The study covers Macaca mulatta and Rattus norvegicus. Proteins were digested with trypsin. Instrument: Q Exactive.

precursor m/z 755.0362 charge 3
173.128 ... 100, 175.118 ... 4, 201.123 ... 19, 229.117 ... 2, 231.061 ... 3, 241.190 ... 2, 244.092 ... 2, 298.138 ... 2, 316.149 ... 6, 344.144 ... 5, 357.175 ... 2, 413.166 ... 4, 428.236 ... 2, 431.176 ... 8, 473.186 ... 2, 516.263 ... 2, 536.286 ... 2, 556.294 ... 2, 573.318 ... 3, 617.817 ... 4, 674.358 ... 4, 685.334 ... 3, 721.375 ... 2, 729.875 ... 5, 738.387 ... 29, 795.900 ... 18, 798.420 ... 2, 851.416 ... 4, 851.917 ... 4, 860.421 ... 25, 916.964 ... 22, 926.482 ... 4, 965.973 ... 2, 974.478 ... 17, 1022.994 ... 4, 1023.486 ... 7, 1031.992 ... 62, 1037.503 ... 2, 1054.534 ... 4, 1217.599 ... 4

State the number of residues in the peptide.
18 residues.

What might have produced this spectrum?
#1 SIDDLEDQLYQQLEQNRR [99%]

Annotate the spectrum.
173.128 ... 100 a2, 175.118 ... 4 y1, 201.123 ... 19 b2, 229.117 ... 2 int(ID), 231.061 ... 3 int(DD), 241.190 ... 2 none, 244.092 ... 2 int(DQ), 298.138 ... 2 b3-H2O, 316.149 ... 6 b3, 344.144 ... 5 int(IDD), 357.175 ... 2 int(DQL), 413.166 ... 4 b4-H2O, 428.236 ... 2 y3-NH3, 431.176 ... 8 b4, 473.186 ... 2 int(DDLE), 516.263 ... 2 none, 536.286 ... 2 y8++, 556.294 ... 2 y4-NH3, 573.318 ... 3 y4, 617.817 ... 4 y9++, 674.358 ... 4 y10++, 685.334 ... 3 y5-NH3, 721.375 ... 2 none, 729.875 ... 5 y11-NH3++, 738.387 ... 29 y11++, 795.900 ... 18 y12++, 798.420 ... 2 y6-NH3, 851.416 ... 4 y13-H2O++, 851.917 ... 4 y13-H2O++ isotope, 860.421 ... 25 y13++, 916.964 ... 22 y14++, 926.482 ... 4 y7-NH3, 965.973 ... 2 none, 974.478 ... 17 y15++, 1022.994 ... 4 y16-H2O++, 1023.486 ... 7 y16-NH3++, 1031.992 ... 62 y16++, 1037.503 ... 2 none, 1054.534 ... 4 y8-NH3, 1217.599 ... 4 y9-NH3

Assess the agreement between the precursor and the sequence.
We calculate m/z 755.0365, so the error is -0.4 ppm.